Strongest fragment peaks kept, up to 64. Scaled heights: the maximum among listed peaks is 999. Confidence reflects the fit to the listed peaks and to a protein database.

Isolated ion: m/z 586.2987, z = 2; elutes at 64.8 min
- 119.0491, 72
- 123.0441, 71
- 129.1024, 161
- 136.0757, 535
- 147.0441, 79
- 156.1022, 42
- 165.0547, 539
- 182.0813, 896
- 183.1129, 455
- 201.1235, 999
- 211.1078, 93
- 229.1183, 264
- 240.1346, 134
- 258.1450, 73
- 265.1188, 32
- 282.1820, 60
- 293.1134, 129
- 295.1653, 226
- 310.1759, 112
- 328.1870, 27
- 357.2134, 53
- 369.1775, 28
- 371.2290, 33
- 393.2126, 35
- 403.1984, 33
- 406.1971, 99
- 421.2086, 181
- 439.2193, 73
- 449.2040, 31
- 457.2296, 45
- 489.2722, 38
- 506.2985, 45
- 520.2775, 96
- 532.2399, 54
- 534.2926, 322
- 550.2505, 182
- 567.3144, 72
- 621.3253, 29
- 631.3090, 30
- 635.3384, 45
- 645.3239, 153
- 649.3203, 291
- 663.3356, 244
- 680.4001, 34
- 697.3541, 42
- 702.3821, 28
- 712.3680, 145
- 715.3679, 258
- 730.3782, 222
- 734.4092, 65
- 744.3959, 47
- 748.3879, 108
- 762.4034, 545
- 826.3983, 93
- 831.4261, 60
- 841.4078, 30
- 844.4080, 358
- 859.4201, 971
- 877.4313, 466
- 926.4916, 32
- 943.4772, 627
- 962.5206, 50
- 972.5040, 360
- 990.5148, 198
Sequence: EVVEKYEIY - 99%
Elemental formula: C55H82N10O18
Calculated monoisotopic mass: 1170.5809 Da
Mass error: +1.7 ppm
Protein match: Kinetochore protein Nuf2 (NUF2, Q9BZD4)
Species: Homo sapiens
Neutral mass: 1170.583 Da
Residues whose order the peaks leave open: E1-V2, K5-Y6
Annotation:
136.0757 → imm(Y)
182.0813 → y1
201.1235 → a2
211.1078 → b2-H2O
229.1183 → b2
240.1346 → int EK-H2O
258.1450 → int EK
265.1188 → int YE-CO
293.1134 → int YE
295.1653 → y2
310.1759 → b3-H2O
328.1870 → b3
357.2134 → int VEK
403.1984 → int EKY-H2O
406.1971 → y3-H2O
421.2086 → int EKY
439.2193 → b7++
457.2296 → b4
520.2775 → int VEKY
534.2926 → int KYEI
550.2505 → int EKYE
567.3144 → b5-H2O
697.3541 → y5-H2O
715.3679 → y5
730.3782 → b6-H2O
748.3879 → b6
826.3983 → y6-H2O
844.4080 → y6
859.4201 → b7-H2O
877.4313 → b7
943.4772 → y7
962.5206 → a8
972.5040 → b8-H2O
990.5148 → b8

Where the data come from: Species of origin: Homo sapiens. The sample: material: primary tumor tissue (large intestine); clinical group: colorectal adenocarcinoma; extract: HLA class I peptides (W6/32 immunoprecipitation). There was no protease digestion in this experiment. Spectra from Orbitrap Ascend.